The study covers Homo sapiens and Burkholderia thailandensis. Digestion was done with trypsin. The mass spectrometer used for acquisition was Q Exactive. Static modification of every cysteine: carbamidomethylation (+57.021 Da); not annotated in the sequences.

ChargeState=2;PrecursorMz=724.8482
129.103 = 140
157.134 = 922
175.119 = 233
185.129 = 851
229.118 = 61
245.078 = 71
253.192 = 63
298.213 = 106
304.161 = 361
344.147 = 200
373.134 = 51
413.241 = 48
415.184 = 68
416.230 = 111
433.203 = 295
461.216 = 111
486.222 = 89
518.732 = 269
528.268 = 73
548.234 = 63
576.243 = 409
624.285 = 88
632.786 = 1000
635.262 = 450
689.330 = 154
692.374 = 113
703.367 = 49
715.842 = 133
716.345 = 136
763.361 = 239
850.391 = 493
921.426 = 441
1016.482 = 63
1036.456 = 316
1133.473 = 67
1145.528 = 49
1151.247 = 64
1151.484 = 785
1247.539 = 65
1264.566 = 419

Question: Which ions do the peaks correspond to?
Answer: 175.119 -> y1 +R | 304.161 -> y2 +E | 433.203 -> y3 +E | 548.234 -> y4 +D | 635.262 -> y5 +S | 763.361 -> y6 +K | 850.391 -> y7 +S | 921.426 -> y8 +A | 461.216 -> y8²⁺ | 1036.456 -> y9 +D | 518.732 -> y9²⁺ | 1151.484 -> y10 +D | 576.243 -> y10²⁺ | 1264.566 -> y11 +I | 632.786 -> y11²⁺ | 689.330 -> y12²⁺ +I | 185.129 -> b2 +AI | 298.213 -> b3 +I | 413.241 -> b4 +D | 528.268 -> b5 +D | 1016.482 -> b10 | 1145.528 -> b11 +E | 1133.473 -> y10-H2O | 1247.539 -> y11-NH3 | 157.134 -> a2 | 715.842 -> precursor-H2O²⁺ | 229.118 -> int(ID) | 245.078 -> int(DE) | 344.147 -> int(IDD) | 415.184 -> int(IDDA) | 716.345 -> precursor-H2O²⁺ iso1

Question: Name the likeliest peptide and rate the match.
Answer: AIIDDASKSDEER, 0.99

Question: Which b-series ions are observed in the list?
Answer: b2, b3, b4, b5, b10 and b11.

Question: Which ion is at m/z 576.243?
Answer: At m/z 576.243 the ion is y10²⁺, which denotes the last 10 residues (DDASKSDEER), charge 2+.

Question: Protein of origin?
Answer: Small ribosomal subunit protein uS14 (rpsN, Q2SU40, Burkholderia thailandensis), residues 29 to 41.

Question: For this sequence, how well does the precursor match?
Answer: +1.9 ppm, based on a calculated m/z of 724.8468.